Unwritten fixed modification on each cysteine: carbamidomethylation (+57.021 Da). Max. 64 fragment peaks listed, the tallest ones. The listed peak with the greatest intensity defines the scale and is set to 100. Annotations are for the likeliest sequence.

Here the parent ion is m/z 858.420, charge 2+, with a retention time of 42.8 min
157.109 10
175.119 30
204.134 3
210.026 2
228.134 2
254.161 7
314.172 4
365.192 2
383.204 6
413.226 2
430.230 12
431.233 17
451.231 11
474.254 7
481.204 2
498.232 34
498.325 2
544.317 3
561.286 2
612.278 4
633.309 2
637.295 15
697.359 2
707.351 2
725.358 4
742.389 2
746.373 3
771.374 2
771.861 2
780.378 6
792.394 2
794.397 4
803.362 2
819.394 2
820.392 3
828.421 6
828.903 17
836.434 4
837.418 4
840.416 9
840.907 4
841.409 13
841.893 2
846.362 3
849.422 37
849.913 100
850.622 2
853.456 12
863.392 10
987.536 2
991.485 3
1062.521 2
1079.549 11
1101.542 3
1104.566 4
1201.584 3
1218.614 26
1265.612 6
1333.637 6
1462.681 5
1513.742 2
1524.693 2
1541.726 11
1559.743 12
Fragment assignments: y1 +R = 175.12, y3 +FE = 451.23, y5 +GE = 637.30, y7 +PE = 863.39, y8 +K = 991.49, y9 +L = 1104.57, y10 +N = 1218.61, y11 +D = 1333.64, y12 +E = 1462.68, y13 +P = 1559.74, y13++ = 780.38, b2 +RP = 254.16, b3 +E = 383.20, b4 +D = 498.23, b5 +N = 612.28, b6 +L = 725.36, b7 +K = 853.46, b9 +PE = 1079.55, b11 +GE = 1265.61, b11++ = 633.31, b13 +FE = 1541.73, y1-H2O = 157.11, y7-NH3 = 846.36, y10-NH3 = 1201.58, y13-NH3++ = 771.86, b3-H2O = 365.19, b4-NH3 = 481.20, b6-H2O = 707.35, b7-NH3 = 836.43, b9-NH3 = 1062.52, b13-NH3 = 1524.69, a6 = 697.36, p-H2O++ = 849.42, p-NH3++ = 849.91, int(NL) = 228.13
Sequence: RPEDNLKPEGEFER (high)
PTMs: none; Chemical formula: C73H114N22O26; Precursor neutral mass: 1714.825 Da; Order not fixed by the main ion series: P8-E9, G10-E11, F12-E13

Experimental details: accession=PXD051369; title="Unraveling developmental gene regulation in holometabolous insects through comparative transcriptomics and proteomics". Sample source (organism): Bombyx mori. Sample details: material: whole animal; time: pupa, day 3 post-pupation; stage: pupa. Digestion: trypsin. Acquisition details: instrument Orbitrap Exploris 480, fragmentation HCD.